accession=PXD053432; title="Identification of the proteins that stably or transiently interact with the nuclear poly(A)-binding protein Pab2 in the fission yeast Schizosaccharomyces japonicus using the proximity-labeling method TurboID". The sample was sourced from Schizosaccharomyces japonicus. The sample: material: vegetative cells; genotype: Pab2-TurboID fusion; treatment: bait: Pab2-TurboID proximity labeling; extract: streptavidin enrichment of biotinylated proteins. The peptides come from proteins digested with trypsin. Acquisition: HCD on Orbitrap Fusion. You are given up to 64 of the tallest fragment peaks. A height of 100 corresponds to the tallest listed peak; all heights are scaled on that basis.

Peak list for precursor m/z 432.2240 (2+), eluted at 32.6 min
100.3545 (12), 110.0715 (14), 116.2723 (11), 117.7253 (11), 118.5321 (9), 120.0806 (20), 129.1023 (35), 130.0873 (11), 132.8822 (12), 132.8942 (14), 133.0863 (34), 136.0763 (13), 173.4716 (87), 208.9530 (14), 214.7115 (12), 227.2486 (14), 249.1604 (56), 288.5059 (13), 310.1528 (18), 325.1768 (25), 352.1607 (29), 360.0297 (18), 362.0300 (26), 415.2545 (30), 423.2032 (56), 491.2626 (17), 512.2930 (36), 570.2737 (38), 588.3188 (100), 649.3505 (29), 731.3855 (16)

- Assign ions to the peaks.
  512.2930 (y4) | 649.3505 (y5) | 325.1768 (y5^2) | 352.1607 (b3) | 423.2032 (b4) | 570.2737 (b5) | 129.1023 (y1-18) | 130.0873 (y1-17) | 310.1528 (int THA) | 110.0715 (immonium H) | 120.0806 (immonium F)

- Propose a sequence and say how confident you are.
  (ac)-ATHAFFK
Confidence: 95%

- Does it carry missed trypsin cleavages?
  Missed sites: 0.

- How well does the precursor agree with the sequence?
  Compared with the calculated m/z (432.2241), the error amounts to -0.3 ppm.

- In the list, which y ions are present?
  y4 and y5.

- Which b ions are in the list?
  b3, b4 and b5.